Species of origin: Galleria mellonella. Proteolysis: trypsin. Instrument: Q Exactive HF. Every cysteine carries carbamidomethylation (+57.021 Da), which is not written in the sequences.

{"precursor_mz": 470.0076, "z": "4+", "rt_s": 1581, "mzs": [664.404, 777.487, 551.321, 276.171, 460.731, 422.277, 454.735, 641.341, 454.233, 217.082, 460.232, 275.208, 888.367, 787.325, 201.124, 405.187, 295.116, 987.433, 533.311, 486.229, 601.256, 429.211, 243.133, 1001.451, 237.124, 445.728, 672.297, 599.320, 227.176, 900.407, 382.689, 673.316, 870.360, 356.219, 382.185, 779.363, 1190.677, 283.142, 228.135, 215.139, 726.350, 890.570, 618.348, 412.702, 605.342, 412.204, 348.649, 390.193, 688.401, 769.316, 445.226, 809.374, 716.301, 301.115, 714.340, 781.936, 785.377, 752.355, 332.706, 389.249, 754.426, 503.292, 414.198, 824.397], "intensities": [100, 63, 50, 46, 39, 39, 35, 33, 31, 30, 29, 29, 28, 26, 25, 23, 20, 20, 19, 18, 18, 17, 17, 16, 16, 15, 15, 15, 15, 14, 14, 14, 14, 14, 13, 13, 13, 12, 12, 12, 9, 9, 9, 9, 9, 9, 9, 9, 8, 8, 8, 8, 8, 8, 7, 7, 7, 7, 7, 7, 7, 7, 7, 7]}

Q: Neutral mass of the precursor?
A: 1876.001 Da, where the mass equals 4 times (m/z − 1.00728).

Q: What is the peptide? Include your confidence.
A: VTDADGKGN[Deamidated]GAIIIEFKK
How sure: 90%

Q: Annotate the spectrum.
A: b2+ = 201.124, y2+ = 275.208, internal GN[Deamidated]GA = 301.115, y5++ = 332.706, internal IIE = 356.219, y6++ = 389.249, y3+ = 422.277, y4-H2O+ = 533.311, y4+ = 551.321, y5+ = 664.404, y13++ = 688.401, y6+ = 777.487, y7+ = 890.570, b11+ = 987.433, y11+ = 1190.677